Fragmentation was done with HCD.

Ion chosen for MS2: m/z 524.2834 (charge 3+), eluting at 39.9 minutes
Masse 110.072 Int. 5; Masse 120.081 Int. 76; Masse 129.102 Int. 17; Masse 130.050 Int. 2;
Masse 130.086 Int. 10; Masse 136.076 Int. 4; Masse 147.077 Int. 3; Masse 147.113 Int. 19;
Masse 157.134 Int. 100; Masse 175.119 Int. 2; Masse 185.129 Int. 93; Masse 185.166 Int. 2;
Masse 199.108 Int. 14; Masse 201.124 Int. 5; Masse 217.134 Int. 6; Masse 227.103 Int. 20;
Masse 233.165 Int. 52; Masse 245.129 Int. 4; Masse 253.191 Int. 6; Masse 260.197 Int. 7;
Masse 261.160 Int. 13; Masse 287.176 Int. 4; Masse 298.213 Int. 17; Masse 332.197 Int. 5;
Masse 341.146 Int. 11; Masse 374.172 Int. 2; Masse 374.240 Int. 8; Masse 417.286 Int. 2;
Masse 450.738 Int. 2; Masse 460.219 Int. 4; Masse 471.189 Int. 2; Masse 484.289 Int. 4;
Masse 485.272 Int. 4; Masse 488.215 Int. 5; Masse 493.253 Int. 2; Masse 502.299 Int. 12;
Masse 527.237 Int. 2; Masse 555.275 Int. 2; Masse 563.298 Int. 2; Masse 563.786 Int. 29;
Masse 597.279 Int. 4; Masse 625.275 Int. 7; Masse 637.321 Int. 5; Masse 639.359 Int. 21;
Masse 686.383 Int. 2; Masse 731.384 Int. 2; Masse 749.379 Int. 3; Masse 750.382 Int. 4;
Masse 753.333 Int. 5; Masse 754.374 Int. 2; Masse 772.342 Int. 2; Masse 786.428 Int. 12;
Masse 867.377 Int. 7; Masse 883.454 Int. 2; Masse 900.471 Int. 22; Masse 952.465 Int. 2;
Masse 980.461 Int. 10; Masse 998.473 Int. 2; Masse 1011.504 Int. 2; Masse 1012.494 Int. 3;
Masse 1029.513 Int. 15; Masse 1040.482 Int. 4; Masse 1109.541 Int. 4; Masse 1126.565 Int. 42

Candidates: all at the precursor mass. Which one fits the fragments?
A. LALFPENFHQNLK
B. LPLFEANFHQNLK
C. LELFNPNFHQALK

Candidate A. How many b and y ions does each candidate match? 14 for A, 8 for B and 2 for C.

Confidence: 99%
Peak identities: a2 at 157.134, b2 at 185.129, imm(F) at 120.081, int. LF-CO at 233.165, y9 at 1126.565, y9 2+ at 563.786, y7 at 900.471, y5 at 639.359, int. PE at 227.103, y1 at 147.113, y1-H2O at 129.102, b3 at 298.213, y8 at 1029.513, int. PE-CO at 199.108, int. LF at 261.160, y4 at 502.299, y6 at 786.428, int. PEN at 341.146, y1-NH3 at 130.086, y3 at 374.240, int. PENFH at 625.275, y2 at 260.197, int. FP-CO at 217.134, y10 2+ at 637.321, int. PENFHQ at 753.333, imm(H) at 110.072, int. FPEN at 488.215, int. ALF at 332.197, y4-H2O at 484.289, int. FP at 245.129, y9-NH3 at 1109.541, y4-NH3 at 485.272, y8-NH3 at 1012.494, int. FPE at 374.172, int. NFHQ at 527.237, y7 2+ at 450.738, y8-H2O at 1011.504, y9-NH3 2+ at 555.275, int. HQNL at 493.253